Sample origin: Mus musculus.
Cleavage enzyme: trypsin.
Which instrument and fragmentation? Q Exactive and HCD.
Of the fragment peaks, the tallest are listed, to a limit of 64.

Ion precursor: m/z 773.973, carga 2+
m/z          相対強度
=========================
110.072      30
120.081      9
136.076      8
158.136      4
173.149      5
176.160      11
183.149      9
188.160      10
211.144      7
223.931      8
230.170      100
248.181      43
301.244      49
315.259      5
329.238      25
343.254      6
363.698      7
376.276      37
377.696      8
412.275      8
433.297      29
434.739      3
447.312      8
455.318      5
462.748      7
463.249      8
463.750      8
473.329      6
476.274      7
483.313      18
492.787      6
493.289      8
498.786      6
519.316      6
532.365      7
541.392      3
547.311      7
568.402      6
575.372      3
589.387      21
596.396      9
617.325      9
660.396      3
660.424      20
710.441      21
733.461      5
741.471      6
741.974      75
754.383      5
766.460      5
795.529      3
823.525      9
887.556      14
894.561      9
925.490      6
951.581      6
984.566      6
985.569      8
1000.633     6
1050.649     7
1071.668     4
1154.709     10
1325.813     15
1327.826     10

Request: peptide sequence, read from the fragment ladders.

Neutral mass 1545.931 Da (precursor m/z 773.973, 2+).

Take water plus a proton (19.018) as the start and read the y series from the C-terminus:
y1 376.276: +357.258 = K(+229.16)
y2 433.297: +57.021 = G
y3 532.365: +99.068 = V
y4 589.387: +57.022 = G
y5 660.424: +71.037 = A
y7 887.556: +227.132 = possibly A + R, or L/I + N, or Q + V
y8 1000.633: +113.077 = L/I
y9 1071.668: +71.035 = A
From: last y ion; to: whole peptide (MH+); difference: 475.27 = possibly M(+15.99) + V, after taking off the terminal +229.16

In the b series, reading runs from the N-terminus and begins at a proton (1.007):
b1 329.238: +328.231 = V with the terminal +229.16
b2 476.274: +147.036 = M(+15.99)
b3 547.311: +71.037 = A
b4 660.396: +113.085 = L/I

From these steps alone: (tmt)-VM(ox)AL(227.132 Da)AGVGK(tmt). I and L are not distinguished.

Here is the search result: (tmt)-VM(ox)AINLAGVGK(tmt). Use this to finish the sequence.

Gap 227.132 -> NL (227.127)
Peptide mass: 1545.932 Da (calculated).

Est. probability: 0.99
Peaks accounted for: 230.170 (cleaved tag) | 301.244 (a1) | 329.238 (b1) | 376.276 (y1) | 412.275 (b2-CH4SO) | 433.297 (y2) | 476.274 (b2) | 483.313 (b3-CH4SO) | 519.316 (a3) | 532.365 (y3) | 547.311 (b3) | 589.387 (y4) | 596.396 (b4-CH4SO) | 660.396 (b4) | 660.424 (y5) | 710.441 (b5-CH4SO) | 741.974 (prec-CH4SO++) | 823.525 (b6-CH4SO) | 887.556 (y7) | 894.561 (b7-CH4SO) | 951.581 (b8-CH4SO) | 1000.633 (y8) | 1050.649 (b9-CH4SO) | 1071.668 (y9) | 1154.709 (y10-CH4SO)